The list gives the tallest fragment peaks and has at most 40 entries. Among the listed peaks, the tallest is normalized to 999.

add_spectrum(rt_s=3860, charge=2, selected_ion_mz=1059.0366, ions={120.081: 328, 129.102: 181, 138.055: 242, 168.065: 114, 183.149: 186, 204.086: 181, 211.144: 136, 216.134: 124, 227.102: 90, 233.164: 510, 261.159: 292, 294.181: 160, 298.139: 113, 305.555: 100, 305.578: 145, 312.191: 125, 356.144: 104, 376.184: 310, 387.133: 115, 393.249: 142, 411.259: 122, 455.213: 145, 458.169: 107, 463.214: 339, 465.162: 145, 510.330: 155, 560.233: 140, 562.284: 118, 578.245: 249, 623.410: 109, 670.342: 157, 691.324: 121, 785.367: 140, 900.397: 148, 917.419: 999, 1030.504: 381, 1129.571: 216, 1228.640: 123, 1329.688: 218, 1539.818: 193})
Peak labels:
562.284 → y5+
691.324 → y6+ +E
917.419 → y8+ +PE
1030.504 → y9+ +L
1129.571 → y10+ +V
1228.640 → y11+ +V
1329.688 → y12+ +T
1539.818 → y14+ +PI
261.159 → b2+ +LF
376.184 → b3+ +D
463.214 → b4+ +S
578.245 → b5+ +D
900.397 → y8-NH3+
560.233 → b5-H2O+
233.164 → a2+
183.149 → int PI-CO
211.144 → int PI
216.134 → int SK
227.102 → int PE
294.181 → int PIT-H2O
312.191 → int PIT
356.144 → int PEE
411.259 → int PITV
455.213 → int PEEV
465.162 → int FDSD
510.330 → int PITVV
623.410 → int PITVVL
670.342 → int PEEVSK
120.081 → imm F
Sequence: LFDSDPITVVLPEEVSKDN [0.99]
Chemical formula: C94H149N21O34; Precursor mass error: +0.5 ppm; Explained intensity: 80%; Protein match: Clusterin (Clu, Q06890); Protein positions: 408-426; Taxon: Mus musculus; Observed mass: 2116.059 Da; Order taken from the database: L1-F2, P6-I7, P12-E13, V15-N19

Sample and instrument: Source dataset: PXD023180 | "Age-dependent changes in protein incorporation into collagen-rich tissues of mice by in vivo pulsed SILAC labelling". Sample origin: Mus musculus. Conditions of this sample: treatment: pulsed SILAC heavy lysine diet. Enzymatic digestion was performed using trypsin. Fragmentation used: HCD.